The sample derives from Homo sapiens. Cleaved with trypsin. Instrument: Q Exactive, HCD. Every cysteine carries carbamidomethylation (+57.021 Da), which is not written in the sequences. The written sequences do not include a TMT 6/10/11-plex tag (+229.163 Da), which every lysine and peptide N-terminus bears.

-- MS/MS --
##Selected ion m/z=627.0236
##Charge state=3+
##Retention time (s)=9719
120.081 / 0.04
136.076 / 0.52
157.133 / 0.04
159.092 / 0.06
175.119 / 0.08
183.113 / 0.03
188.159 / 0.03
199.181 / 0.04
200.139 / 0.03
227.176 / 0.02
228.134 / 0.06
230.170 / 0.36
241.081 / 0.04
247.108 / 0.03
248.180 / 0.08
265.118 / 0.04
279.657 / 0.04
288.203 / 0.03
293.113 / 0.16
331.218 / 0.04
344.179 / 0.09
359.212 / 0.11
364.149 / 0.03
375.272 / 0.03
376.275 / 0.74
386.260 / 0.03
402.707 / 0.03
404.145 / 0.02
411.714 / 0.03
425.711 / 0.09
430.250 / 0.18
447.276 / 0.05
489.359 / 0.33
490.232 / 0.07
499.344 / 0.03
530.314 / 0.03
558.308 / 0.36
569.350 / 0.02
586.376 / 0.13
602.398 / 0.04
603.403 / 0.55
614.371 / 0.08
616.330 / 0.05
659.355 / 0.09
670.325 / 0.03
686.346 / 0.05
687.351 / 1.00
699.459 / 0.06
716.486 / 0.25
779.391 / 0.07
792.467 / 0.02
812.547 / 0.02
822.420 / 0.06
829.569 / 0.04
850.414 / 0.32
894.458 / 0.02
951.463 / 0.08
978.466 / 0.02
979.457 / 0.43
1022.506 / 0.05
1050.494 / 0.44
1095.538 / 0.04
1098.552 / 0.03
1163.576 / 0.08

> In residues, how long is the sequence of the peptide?
A total of 12 residues.

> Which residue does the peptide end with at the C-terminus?
Lysine, written K.

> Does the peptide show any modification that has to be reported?
Reportable modification: yes; deamidation on Q1.

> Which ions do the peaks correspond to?
* 376.28 = y1
* 489.36 = y2
* 603.40 = y3
* 716.49 = y4
* 829.57 = y5
* 359.21 = b1
* 430.25 = b2
* 558.31 = b3
* 687.35 = b4
* 850.41 = b5
* 979.46 = b6
* 1050.49 = b7
* 1163.58 = b8
* 586.38 = y3-NH3
* 699.46 = y4-NH3
* 812.55 = y5-NH3
* 670.33 = b4-NH3
* 331.22 = a1
* 530.31 = a3
* 659.36 = a4
* 822.42 = a5
* 951.46 = a6
* 199.18 = internal LL-CO
* 200.14 = internal LN-CO
* 227.18 = internal LL
* 228.13 = internal LN
* 265.12 = internal EY-CO
* 293.11 = internal EY
* 364.15 = internal YEA
* 136.08 = immonium Y
* 230.17 = tag ion

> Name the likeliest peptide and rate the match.
Q(deam)AQEYEALLNIK [0.99]

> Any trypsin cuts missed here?
No site was missed.